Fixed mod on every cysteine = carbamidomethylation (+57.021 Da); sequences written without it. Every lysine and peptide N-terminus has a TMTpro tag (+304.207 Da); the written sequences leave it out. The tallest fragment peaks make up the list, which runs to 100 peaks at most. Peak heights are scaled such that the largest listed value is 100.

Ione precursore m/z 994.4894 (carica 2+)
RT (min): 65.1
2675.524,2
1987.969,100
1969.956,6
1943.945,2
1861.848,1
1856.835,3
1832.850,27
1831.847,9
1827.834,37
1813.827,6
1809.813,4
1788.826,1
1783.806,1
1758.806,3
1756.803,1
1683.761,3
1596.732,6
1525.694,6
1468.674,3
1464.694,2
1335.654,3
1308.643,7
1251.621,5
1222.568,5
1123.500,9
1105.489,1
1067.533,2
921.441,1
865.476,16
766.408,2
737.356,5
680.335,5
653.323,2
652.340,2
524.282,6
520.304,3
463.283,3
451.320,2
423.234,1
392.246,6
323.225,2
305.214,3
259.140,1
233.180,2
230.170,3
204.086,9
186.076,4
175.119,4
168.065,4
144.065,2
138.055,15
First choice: SAGCGPSSDVIETFTR (confidence 0.99)
Modifications: only the fixed ones
Chemical formula: C77[13C]7H135N21[15N]2O30S
Theoretical neutral mass: 1986.9641 Da
Precursor mass error: +0.1 ppm
Backbone bonds with an ion: 12 of 15
Protein: Contactin-1 (Cntn1, Q63198)
Protein's organism: Rattus norvegicus
Precursor neutral mass: 1986.964 Da
Order not fixed by the main ion series: P6-S7, S8-D9, F14-T15
Labelled peaks: y1 175.119; y2-NH3 259.140; intact tag 305.214; b1 392.246; y3 423.234; b2 463.283; b3 520.304; y4 524.282; a4 652.340; y5 653.323; b4 680.335; b5 737.356; y6 766.408; y7 865.476; b7 921.441; y9 1067.533; b9-H2O 1105.489; b9 1123.500; b10 1222.568; y11 1251.621; y12 1308.643; b11 1335.654; b12 1464.694; y13 1468.674; y14 1525.694; y15 1596.732; parent 1987.969

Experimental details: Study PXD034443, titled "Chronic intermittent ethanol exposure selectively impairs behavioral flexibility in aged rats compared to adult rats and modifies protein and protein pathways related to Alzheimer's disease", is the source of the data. The sample was taken from Rattus norvegicus. Experimental condition: material: hippocampus; time: young adult (8 weeks old at start); tmt mix: ethanol gavage and water gavage rats; fraction: 19. The proteins underwent trypsin digestion. Recorded on Q Exactive HF.